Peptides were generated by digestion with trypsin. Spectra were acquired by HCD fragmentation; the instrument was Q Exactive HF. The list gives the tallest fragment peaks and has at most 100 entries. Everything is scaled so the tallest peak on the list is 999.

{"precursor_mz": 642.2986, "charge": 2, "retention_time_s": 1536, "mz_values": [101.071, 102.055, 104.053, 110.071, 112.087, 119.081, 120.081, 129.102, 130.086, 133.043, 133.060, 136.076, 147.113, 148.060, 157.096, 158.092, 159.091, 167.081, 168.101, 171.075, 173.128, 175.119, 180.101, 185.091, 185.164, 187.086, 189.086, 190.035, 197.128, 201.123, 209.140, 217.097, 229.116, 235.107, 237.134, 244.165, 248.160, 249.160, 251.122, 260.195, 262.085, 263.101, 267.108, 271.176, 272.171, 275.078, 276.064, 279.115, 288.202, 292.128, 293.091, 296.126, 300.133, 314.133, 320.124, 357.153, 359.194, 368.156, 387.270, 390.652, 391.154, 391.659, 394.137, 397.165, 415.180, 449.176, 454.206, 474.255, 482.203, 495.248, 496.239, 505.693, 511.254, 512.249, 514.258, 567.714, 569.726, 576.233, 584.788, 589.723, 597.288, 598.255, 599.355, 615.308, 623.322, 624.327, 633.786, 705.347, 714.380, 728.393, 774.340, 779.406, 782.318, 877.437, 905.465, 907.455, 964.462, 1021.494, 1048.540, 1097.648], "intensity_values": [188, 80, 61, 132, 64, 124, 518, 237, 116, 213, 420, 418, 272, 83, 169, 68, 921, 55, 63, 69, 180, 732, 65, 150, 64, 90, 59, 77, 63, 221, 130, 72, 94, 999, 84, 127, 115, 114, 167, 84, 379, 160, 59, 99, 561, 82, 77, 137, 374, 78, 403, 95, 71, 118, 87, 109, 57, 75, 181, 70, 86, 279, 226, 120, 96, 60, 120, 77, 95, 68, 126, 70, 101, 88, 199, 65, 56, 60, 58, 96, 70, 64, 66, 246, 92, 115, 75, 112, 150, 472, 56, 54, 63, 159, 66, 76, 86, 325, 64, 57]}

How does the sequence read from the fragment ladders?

The neutral mass calculated from the precursor m/z 642.2986 and charge 2+ is 1282.583 Da.

In the y series, reading runs from the C-terminus and begins at water plus a proton (19.018):
y1 147.113: +128.095 = K
y2 248.160: +101.047 = T
y4 514.258: +266.098 = a gap, perhaps E + H
y5 615.308: +101.050 = T
y6 714.380: +99.072 = V
y7 877.437: +163.057 = Y
y8 964.462: +87.025 = S
y9 1021.494: +57.032 = G
Last y ion to whole peptide (MH+): 262.10 = a gap, perhaps D + F, or M + M

b ladder as read from the N-terminus, with a proton (1.007) as the base:
b2 263.101: +262.094 = a gap, perhaps D + F, or M + M
b3 320.124: +57.023 = G

Sequence with mass gaps: (262.094 Da)GSYVT(266.098 Da)TK.

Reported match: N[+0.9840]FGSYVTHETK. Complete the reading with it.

N[+0.9840]F accounts for the 262.094 gap (calc. 262.095).
HE accounts for the 266.098 gap (calc. 266.102).
Total: 1282.583 Da calculated, 1282.583 Da from the precursor.

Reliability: high, 99%
Fragment annotation:
147.11 y1 +K
248.16 y2 +T
514.26 y4 +HE
615.31 y5 +T
714.38 y6 +V
877.44 y7 +Y
964.46 y8 +S
1021.49 y9 +G
511.25 y9²⁺
584.79 y10²⁺ +F
263.10 b2 +N[+0.9840]F
320.12 b3 +G
454.21 b8²⁺
129.10 y1-H2O
130.09 y1-NH3
359.19 y3-H2O
597.29 y5-H2O
235.11 a2
292.13 a3
633.79 precursor-NH3²⁺
368.16 THE internal
102.06 Imm-E
110.07 Imm-H
120.08 Imm-F
136.08 Imm-Y